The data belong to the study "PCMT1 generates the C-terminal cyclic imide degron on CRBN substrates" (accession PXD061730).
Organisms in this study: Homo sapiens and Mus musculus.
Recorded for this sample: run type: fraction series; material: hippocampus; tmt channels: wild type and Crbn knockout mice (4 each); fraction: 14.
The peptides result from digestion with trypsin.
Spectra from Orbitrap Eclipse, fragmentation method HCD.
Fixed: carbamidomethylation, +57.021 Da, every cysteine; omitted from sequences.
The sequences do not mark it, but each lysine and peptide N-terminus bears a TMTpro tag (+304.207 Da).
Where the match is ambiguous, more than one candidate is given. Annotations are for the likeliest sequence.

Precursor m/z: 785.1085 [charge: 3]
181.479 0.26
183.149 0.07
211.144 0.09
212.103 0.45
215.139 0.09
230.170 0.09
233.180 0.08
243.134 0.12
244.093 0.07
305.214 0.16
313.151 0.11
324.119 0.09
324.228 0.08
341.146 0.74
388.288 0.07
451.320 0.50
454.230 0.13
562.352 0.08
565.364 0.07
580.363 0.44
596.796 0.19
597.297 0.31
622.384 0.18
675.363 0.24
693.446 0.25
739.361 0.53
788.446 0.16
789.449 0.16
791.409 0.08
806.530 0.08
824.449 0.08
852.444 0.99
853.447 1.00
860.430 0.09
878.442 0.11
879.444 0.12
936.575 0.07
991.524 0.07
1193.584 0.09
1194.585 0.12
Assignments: 451.32 (y_1); 580.36 (y_2); 693.45 (y_3); 806.53 (y_4); 739.36 (b_4); 852.44 (b_5); 562.35 (y_2-H2O); 675.36 (b_4-CH4SO); 788.45 (b_5-CH4SO); 824.45 (a_5); 341.15 (int. PNE); 454.23 (int. LPNE); 305.21 (tag ion); 789.45 (b_5-CH4SO isotope); 853.45 (b_5 isotope)
Leading candidate: M[Oxidation]TADLPNELIELLEK
How sure: 90%
PTMs: oxidation on M1 | Elemental formula: C92[13C]14H179N19[15N]4O33S | Theoretical neutral mass: 2352.3107 Da | Observed mass: 2352.304 Da